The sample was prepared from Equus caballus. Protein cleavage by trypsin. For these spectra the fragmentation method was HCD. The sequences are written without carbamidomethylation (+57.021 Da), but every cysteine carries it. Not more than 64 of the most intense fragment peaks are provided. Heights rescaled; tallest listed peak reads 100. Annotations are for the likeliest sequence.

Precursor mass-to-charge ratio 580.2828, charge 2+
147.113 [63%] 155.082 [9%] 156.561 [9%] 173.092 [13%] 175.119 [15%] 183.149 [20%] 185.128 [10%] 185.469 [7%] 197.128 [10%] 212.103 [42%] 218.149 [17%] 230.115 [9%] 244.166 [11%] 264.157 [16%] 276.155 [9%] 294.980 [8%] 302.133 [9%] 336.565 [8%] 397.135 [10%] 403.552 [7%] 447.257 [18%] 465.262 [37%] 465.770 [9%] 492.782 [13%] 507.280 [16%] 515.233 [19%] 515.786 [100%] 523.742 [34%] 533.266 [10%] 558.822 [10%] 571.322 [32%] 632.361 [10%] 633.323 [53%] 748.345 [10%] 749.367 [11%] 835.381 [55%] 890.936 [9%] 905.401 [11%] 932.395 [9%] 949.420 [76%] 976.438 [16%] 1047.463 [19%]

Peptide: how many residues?
11 amino acid residues.

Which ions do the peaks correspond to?
y1 +K (147.113); y2 +A (218.149); y4 +TQ (447.257); y6 +GE (633.323); y7 +D (748.345); y8 +S (835.381); y9 +N (949.420); y10^2+ +P (523.742); y9-NH3 (932.395); y10-NH3^2+ (515.233); a2 (183.149); int. PN (212.103); int. TQ (230.115)

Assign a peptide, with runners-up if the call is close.
#1 LPNSDGETQAK	almost certain, 99%

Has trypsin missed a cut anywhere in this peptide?
There are none.

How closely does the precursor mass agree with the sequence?
The computed m/z is 580.2831; the error is therefore -0.5 ppm.